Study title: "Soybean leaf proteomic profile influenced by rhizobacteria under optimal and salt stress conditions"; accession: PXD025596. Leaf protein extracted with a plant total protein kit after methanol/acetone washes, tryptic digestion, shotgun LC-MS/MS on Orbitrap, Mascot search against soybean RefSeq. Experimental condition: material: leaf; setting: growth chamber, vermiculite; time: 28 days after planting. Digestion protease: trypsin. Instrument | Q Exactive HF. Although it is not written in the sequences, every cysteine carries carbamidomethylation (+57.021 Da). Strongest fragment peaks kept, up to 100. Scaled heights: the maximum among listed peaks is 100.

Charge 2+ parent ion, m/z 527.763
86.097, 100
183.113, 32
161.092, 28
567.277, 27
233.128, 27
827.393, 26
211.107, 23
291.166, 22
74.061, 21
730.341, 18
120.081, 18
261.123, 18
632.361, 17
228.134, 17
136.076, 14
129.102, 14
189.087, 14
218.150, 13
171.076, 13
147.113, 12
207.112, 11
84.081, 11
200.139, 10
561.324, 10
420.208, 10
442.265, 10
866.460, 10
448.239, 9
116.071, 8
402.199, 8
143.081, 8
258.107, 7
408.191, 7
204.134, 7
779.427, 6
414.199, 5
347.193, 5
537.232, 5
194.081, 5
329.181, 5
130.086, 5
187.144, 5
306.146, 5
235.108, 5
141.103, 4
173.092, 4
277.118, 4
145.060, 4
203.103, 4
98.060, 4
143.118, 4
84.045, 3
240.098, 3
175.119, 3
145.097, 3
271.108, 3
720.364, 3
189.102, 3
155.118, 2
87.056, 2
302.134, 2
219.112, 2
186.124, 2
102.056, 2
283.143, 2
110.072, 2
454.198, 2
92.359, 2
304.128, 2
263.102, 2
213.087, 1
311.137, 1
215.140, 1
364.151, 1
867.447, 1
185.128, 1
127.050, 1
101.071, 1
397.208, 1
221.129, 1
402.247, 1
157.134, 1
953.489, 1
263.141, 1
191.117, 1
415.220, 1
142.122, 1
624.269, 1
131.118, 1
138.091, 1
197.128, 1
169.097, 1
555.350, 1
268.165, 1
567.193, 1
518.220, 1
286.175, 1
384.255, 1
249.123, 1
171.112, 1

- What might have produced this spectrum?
  LNPYFESGK
Confidence in the match: 99%

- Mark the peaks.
  84.05 → immonium E-H2O
84.08 → immonium K-NH3
86.10 → immonium L/I
87.06 → immonium N
102.06 → immonium E
120.08 → immonium F
127.05 → int(SG-H2O)
129.10 → y1-H2O
130.09 → y1-NH3
136.08 → immonium Y
145.06 → int(SG)
147.11 → y1
186.12 → y2-H2O
200.14 → a2
204.13 → y2
211.11 → b2-NH3
228.13 → b2
233.13 → int(PY-CO)
249.12 → int(FE-CO)
261.12 → int(PY)
277.12 → int(FE)
283.14 → int(YF-CO)
291.17 → y3
311.14 → int(YF)
364.15 → int(FES)
402.20 → y4-H2O
408.19 → int(PYF)
414.20 → y7(2+)
420.21 → y4
537.23 → int(PYFE)
567.28 → y5
624.27 → int(PYFES)
730.34 → y6
827.39 → y7
Looks chimeric with: TSSFALTEAK (2+), giving b2 189.09, y2 218.15, y3 347.19, y4 448.24, y5 561.32, y6 632.36, y7 779.43, y8 866.46, y9 953.49